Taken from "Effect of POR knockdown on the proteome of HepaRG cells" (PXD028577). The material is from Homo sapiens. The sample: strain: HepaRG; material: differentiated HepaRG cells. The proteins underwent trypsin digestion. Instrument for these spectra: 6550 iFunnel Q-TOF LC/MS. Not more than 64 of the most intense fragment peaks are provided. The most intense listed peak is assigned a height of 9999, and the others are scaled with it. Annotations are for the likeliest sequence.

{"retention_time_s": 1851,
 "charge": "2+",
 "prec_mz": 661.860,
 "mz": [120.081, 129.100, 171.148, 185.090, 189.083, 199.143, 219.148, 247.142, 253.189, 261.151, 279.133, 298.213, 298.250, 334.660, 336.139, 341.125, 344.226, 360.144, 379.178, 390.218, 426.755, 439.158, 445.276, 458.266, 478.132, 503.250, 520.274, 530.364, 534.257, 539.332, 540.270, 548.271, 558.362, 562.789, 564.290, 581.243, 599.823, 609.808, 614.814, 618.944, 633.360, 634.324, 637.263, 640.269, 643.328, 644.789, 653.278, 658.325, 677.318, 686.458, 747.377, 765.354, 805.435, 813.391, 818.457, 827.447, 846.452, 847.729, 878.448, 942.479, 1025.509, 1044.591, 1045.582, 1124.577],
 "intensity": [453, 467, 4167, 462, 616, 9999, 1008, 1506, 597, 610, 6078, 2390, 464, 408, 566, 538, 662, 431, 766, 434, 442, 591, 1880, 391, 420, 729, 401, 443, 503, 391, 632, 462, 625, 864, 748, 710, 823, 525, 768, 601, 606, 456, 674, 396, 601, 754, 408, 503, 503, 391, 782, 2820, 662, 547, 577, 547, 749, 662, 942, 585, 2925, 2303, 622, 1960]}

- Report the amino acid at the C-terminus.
  Tyrosine (Y).

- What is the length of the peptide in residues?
  11 residues in total.

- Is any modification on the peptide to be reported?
  Yes, the peptide is modified: carbamidomethylation on C9.

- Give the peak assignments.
  - 279.133: y2
- 439.158: y3
- 637.263: y5
- 765.354: y6
- 878.448: y7
- 1025.509: y8
- 1124.577: y9
- 562.789: y9²⁺
- 199.143: b2
- 298.213: b3
- 445.276: b4
- 558.362: b5
- 686.458: b6
- 1044.591: b9
- 171.148: a2
- 530.364: a5
- 219.148: VF-CO internal
- 247.142: VF internal
- 120.081: immonium F

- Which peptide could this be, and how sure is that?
  VVVFIKPTC(+57.02)PY
Est. probability: 0.99

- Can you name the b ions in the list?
  b2, b3, b4, b5, b6 and b9.

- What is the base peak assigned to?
  You are looking at b2 at m/z 199.143, which corresponds to the first 2 residues (VV), charge 1+.

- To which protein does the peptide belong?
  Glutaredoxin-1 (GLRX, P35754), residues 15 to 25.

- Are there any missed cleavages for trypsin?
  No missed cleavages.